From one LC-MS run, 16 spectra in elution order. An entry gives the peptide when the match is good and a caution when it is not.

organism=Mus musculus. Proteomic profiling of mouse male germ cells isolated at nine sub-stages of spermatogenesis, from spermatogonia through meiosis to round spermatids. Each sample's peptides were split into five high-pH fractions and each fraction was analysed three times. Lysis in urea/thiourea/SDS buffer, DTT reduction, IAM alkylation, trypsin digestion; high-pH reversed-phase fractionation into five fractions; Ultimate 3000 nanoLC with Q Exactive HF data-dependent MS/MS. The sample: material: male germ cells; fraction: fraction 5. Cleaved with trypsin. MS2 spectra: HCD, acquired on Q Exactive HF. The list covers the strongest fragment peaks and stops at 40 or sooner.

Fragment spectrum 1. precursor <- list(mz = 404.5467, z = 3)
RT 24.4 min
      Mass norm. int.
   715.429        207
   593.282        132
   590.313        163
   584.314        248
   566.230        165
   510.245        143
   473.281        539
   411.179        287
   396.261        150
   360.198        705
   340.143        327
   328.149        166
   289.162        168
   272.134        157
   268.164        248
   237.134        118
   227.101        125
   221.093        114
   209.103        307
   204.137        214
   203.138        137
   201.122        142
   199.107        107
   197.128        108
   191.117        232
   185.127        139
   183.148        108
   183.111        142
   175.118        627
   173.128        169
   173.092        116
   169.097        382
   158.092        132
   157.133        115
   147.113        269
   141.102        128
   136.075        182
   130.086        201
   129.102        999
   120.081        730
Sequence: MAHAVTQLANR, 0.99
Formula: C50H86N18O15S; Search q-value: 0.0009; Organism: Mus musculus; Termini: one end was not made by the enzyme
Peaks accounted for:
y3	360.198
y1	175.118
y4	473.281
b3	340.143
b4	411.179
y5-NH3	584.314
y2	289.162
y2-NH3	272.134
b5	510.245
b6-H2O	593.282
y1-NH3	158.092

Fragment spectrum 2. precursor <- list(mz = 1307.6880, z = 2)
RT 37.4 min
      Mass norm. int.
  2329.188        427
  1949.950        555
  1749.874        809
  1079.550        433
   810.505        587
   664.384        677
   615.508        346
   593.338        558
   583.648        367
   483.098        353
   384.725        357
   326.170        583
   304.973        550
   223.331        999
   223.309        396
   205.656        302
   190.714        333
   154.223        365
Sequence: VVASVHASISGSSASSTSSTPEVKPLK via the M+1 peak, 0.60
Peaks accounted for:
y18	1749.874
y7	810.505
int. PEV	326.170
b6	593.338
y22 2+	1079.550

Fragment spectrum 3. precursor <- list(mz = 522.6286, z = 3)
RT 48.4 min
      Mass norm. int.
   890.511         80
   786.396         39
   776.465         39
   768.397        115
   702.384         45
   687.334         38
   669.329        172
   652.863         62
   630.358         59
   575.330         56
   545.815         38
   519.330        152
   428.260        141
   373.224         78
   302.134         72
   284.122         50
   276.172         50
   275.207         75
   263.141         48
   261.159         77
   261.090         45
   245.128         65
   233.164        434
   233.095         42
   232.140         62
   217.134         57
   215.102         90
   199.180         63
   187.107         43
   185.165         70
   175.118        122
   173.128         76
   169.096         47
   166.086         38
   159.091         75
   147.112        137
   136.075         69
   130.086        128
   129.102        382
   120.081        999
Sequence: FIVDSLNKEPFKK via the M+1 peak, 0.99
Formula: C74H117N17O20; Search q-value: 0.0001; Organism: Mus musculus
Peaks accounted for:
immonium F	120.081
a2	233.164
y1-H2O	129.102
y4	519.330
y1	147.112
y1-NH3	130.086
int. VD	215.102
y7	890.511
int. PFK	373.224
b2	261.159
y2	275.207
int. VDS	302.134
int. PF	245.128
y11 2+	652.863
y5-H2O	630.358
int. PF-CO	217.134
int. FK	276.172
int. VDS-H2O	284.122
int. VD-CO	187.107
y6	776.465
y9 2+	545.815

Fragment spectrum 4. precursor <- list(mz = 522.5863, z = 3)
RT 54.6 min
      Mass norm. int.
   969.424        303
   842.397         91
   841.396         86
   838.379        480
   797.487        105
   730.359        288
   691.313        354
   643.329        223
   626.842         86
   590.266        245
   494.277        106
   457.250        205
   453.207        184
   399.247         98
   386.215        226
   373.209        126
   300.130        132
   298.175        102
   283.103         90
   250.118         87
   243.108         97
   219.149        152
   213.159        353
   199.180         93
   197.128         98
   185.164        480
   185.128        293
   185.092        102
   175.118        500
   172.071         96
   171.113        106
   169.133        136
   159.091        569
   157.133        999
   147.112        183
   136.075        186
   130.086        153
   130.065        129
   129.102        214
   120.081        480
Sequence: AILGNQMFTHYDR, 0.99
Formula: C69H104N20O20S; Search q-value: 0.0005; Termini: one end was not made by the enzyme
Peaks accounted for:
a2	157.133
y1	175.118
y6	838.379
immonium F	120.081
y5	691.313
y7	969.424
b2	185.128
y4	590.266
immonium Y	136.075
y3	453.207
int. GNQ	300.130
int. LG	171.113
int. NQ	243.108
int. GN	172.071

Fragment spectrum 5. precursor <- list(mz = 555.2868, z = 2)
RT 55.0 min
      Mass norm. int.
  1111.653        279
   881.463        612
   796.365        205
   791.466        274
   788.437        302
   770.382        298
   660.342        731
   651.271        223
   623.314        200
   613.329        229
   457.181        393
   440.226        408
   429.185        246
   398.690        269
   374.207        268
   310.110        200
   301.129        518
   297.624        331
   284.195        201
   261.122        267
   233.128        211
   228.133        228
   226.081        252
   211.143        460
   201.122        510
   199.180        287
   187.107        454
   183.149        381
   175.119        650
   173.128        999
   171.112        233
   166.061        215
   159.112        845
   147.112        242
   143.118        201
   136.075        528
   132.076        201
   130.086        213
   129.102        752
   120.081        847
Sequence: SLLHGDFHAL, 0.60
Peaks accounted for:
a2	173.128
immonium F	120.081
b2	201.122
int. HGDF	457.181
b7	770.382
y7 2+	398.690
y7	796.365
b6	623.314

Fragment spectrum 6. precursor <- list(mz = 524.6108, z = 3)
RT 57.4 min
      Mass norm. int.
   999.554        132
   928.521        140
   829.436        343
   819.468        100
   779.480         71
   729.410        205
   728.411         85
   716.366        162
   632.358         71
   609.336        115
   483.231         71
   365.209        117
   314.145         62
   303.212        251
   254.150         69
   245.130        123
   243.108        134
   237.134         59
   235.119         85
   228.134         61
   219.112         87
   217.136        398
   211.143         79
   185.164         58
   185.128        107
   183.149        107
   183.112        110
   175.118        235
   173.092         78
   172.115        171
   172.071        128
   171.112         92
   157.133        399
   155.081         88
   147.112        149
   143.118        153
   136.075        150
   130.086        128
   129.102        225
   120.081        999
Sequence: MLVTALNPHIGYDK, 0.45
Peaks accounted for:
a2	217.136
y7	829.436
y1-H2O	129.102
immonium Y	136.075
y1	147.112
y1-NH3	130.086
b2	245.130

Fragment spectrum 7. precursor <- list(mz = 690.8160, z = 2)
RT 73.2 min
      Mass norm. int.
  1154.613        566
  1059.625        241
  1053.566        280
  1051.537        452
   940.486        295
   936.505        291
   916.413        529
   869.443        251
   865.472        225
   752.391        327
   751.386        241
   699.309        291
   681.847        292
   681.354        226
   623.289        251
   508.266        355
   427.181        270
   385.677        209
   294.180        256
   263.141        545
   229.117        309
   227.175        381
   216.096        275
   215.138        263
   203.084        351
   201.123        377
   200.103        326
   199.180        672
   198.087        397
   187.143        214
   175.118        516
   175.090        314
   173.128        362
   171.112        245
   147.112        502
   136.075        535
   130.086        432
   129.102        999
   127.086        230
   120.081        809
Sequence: VAMQDATAQMAML, 0.75
Peaks accounted for:
y2	263.141
b9	916.413
b7-H2O	699.309
b2	171.112

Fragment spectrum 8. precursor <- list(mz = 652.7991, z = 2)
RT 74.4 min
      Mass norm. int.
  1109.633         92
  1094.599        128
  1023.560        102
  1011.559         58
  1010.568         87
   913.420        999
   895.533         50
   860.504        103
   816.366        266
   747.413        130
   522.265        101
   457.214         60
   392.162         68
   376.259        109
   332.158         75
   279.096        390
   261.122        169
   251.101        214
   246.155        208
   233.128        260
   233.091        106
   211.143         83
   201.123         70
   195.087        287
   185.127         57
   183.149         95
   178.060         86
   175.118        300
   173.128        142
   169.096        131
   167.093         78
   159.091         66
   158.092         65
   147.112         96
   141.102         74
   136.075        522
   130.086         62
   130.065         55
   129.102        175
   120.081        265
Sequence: YDIPYMFEAR, 0.99
Formula: C61H85N13O17S; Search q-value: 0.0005; Organism: Mus musculus; Termini: one end was not made by the enzyme
Peaks accounted for:
y7	913.420
immonium Y	136.075
b2	279.096
y1	175.118
y6	816.366
immonium F	120.081
int. PY-CO	233.128
a2	251.101
y2	246.155
int. PY	261.122
y4	522.265
int. IP-CO	183.149
int. IP	211.143
int. PYM	392.162
y1-NH3	158.092
y7 2+	457.214

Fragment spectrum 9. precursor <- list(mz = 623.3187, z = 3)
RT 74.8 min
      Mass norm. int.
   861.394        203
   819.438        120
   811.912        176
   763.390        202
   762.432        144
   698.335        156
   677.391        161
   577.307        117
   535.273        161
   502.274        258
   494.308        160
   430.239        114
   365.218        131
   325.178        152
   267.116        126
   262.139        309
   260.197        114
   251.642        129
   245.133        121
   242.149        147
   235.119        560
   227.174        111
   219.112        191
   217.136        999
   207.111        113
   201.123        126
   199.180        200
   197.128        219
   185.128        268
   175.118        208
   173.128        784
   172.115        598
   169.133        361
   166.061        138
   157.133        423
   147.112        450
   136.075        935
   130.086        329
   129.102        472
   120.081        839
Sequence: MIPPGIHFLYYSSVDK via the M+1 peak, 0.90
Formula: C89H131N19O23S; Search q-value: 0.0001; Organism: Mus musculus
Peaks accounted for:
a2	217.136
immonium Y	136.075
immonium F	120.081
y1-H2O	129.102
y1	147.112
y1-NH3	130.086
y2	262.139
int. PPGIH	502.274
y7	861.394
y13 2+	763.390
y14 2+	811.912
y5	535.273
y6	698.335
int. IPPG	365.218
b2	245.133

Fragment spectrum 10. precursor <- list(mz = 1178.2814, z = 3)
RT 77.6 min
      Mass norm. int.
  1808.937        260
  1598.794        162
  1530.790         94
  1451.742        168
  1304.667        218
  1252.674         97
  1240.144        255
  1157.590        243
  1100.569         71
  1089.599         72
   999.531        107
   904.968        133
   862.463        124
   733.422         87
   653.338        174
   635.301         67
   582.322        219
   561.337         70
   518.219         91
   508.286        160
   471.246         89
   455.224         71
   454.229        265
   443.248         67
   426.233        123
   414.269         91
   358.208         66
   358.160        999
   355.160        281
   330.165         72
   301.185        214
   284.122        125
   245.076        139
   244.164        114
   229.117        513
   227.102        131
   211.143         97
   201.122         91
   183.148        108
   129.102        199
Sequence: IDELPEGAVKPPANKYPIFFFGTHETAFLGPK via the M+2 peak, 0.99
Formula: C169H248N38O45; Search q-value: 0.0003; Organism: Mus musculus
Peaks accounted for:
b3	358.160
b2	229.117
int. PEGA	355.160
int. PEGAV	454.229
y16	1808.937
y22 2+	1240.144
y11	1157.590
int. PEGAVK	582.322
y12	1304.667
y3	301.185
y1-H2O	129.102
y14	1598.794
int. PPANK	508.286
int. DE	245.076
y16 2+	904.968
int. PE	227.102
int. PEG	284.122
y8	862.463
y2	244.164
int. LP-CO	183.148
y9	999.531
int. LP	211.143
y28 2+	1530.790
y4	414.269
a2	201.122
b4	471.246
y7	733.422
a3	330.165
y10	1100.569
y5	561.337
a4	443.248
y7-H2O 2+	358.208

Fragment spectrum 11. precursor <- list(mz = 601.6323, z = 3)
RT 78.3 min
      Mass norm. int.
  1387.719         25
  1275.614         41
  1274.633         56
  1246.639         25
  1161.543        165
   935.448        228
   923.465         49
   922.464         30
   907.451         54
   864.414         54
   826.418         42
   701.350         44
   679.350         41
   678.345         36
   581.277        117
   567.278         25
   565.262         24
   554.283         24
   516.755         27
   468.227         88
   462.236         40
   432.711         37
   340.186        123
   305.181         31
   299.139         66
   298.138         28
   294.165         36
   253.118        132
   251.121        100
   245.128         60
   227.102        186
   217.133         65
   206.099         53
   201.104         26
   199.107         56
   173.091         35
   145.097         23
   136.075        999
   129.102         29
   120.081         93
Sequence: RHPYFYAPELLYYA, 0.99
Formula: C90H119N19O21; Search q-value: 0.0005; Termini: one end was not made by the enzyme
Peaks accounted for:
immonium Y	136.075
b7	935.448
int. PE	227.102
b9	1161.543
y2	253.118
int. PEL	340.186
b9 2+	581.277
immonium F	120.081
b7 2+	468.227
int. PE-CO	199.107
b10	1274.633
b6	864.414
a7	907.451
b5	701.350
b6 2+	432.711
b2	294.165
int. APE	298.138
b8 2+	516.755
b11	1387.719
a10	1246.639
b4	554.283

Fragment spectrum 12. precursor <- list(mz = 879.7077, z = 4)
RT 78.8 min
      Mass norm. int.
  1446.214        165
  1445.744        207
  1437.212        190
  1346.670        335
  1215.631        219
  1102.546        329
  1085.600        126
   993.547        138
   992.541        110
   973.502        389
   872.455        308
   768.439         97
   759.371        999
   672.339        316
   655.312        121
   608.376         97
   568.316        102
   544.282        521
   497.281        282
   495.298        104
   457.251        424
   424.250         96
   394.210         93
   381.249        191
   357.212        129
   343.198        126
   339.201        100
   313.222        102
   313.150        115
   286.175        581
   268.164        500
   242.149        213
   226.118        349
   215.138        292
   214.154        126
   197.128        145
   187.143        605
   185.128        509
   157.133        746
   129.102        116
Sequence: AITIAGVP[+15.9949]QSVTECVKQICLVMLETLSQSPQGR, 0.45; or AITIAGVPQSVTECVKQICLVM[+15.9949]LETLSQSPQGR, 0.45
Organism: Mus musculus
Peaks accounted for for the first candidate:
y7	759.371
a2	157.133
int. IT-CO	187.143
b3	286.175
y5	544.282
b2	185.128
b3-H2O	268.164
y4	457.251
y9	973.502
int. PQ	226.118
y12	1346.670
y10	1102.546
y6	672.339
y8	872.455
int. IT	215.138
y11	1215.631
int. QI	242.149
y13	1445.744
b4-H2O	381.249
y26-NH3 2+	1437.212
int. IT-H2O	197.128
int. QI-CO	214.154
int. TIAG	343.198
y6-NH3	655.312
int. QSP	313.150
b7-H2O	608.376

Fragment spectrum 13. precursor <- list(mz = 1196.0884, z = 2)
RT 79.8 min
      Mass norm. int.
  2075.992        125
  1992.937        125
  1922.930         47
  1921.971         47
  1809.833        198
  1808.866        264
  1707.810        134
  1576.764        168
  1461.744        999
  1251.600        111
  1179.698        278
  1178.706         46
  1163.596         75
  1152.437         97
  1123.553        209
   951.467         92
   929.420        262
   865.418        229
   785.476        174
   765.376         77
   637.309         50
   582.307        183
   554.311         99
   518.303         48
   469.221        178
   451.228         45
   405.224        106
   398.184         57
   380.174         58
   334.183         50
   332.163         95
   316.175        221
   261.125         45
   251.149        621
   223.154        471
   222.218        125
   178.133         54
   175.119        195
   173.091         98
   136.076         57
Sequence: HLM[+15.9949]ALTMDPLQTASVQWFER via the M+1 peak, 0.90
Formula: C106H164N28O31S2; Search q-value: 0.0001; Organism: Mus musculus
Peaks accounted for:
y12	1461.744
b2	251.149
a2	223.154
y15	1808.866
b8	929.420
b8-CH4SO	865.418
y9	1123.553
y1	175.119
b5	582.307
b4	469.221
y13	1576.764
y14	1707.810
y10	1251.600
b4-CH4SO	405.224
a5	554.311
int. TA	173.091
int. LM[+15.9949]A	332.163
y7	951.467
y5	765.376
b3-H2O	380.174
b3	398.184
y4	637.309
b5-CH4SO	518.303
b17-NH3	1922.930
int. LM[+15.9949]	261.125
y3	451.228

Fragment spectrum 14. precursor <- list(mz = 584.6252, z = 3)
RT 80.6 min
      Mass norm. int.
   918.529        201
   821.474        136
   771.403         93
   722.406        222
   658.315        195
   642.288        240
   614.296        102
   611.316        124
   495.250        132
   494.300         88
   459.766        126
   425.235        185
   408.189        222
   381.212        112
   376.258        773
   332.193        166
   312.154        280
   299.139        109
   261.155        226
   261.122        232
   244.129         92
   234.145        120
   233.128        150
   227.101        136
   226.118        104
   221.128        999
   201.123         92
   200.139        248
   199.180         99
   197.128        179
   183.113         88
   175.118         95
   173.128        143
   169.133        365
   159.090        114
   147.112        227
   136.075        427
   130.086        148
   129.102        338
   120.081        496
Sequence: PYFYAPELLYYANK, 0.99
Formula: C88H118N16O22; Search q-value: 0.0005; Organism: Bos taurus; Termini: one end was not made by the enzyme
Peaks accounted for:
immonium F	120.081
immonium Y	136.075
y1-H2O	129.102
b5	642.288
b2	261.122
y1	147.112
y2	261.155
b3	408.189
y5	658.315
y3	332.193
a2	233.128
y1-NH3	130.086
y4	495.250
a5	614.296
y6	771.403
y2-NH3	244.129

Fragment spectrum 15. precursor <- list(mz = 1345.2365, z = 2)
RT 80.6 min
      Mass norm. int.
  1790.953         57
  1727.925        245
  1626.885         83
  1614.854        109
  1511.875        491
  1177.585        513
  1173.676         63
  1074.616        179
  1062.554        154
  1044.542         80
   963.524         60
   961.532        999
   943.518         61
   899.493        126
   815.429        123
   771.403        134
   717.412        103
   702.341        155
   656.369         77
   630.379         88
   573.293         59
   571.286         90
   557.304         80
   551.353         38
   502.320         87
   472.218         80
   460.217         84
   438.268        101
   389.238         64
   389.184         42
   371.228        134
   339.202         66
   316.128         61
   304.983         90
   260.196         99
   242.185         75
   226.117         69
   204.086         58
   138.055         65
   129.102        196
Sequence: IKEWVDKYDPGALVIPFSGALELK via the M+1 peak, 0.99
Formula: C128H198N28O35; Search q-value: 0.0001; Organism: Mus musculus
Peaks accounted for:
y9	961.532
b9	1177.585
y15	1511.875
b15	1727.925
y1-H2O	129.102
y10	1074.616
b8	1062.554
b6	771.403
b3	371.228
b7	899.493
b14	1614.854
y7	717.412
int. PGALV	438.268
y2	260.196
y6	630.379
y4	502.320
int. PFSGA	460.217
y16	1626.885
b4	557.304
b8-H2O	1044.542
b5	656.369
b2	242.185
int. PGA	226.117
int. PGAL	339.202
y3	389.238
y11	1173.676
y9-H2O	943.518
int. EW	316.128
int. PGALVI	551.353

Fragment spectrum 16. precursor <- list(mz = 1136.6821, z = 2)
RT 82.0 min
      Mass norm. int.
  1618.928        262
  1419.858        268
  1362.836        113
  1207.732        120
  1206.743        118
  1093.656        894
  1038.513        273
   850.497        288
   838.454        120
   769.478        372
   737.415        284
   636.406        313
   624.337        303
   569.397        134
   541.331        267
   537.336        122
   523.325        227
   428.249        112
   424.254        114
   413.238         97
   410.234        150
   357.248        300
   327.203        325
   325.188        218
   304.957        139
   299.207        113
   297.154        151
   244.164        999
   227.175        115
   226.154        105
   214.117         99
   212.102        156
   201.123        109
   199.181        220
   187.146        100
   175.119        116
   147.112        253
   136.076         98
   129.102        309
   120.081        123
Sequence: LLGGVTIAQGGVLPNIQ[+0.9840]AVLLPK, 0.50; or LLGGVTIAQGGVLPN[+0.9840]IQAVLLPK, 0.50
Peaks accounted for for the first candidate:
y2	244.164
y10	1093.656
y7	769.478
int. LGGV	327.203
b7-H2O	636.406
y1-H2O	129.102
int. PNIQ[+0.9840]AV	624.337
y3	357.248
y14	1419.858
b6	541.331
y16	1618.928
y1	147.112
b6-H2O	523.325
a2	199.181
int. LPN	325.188
int. PN	212.102
y5	569.397
y11	1206.743
b2	227.175
int. VLPN	424.254
y13	1362.836
int. VT	201.123
y2-H2O	226.154
int. GGV	214.117
int. IQ[+0.9840]AV	413.238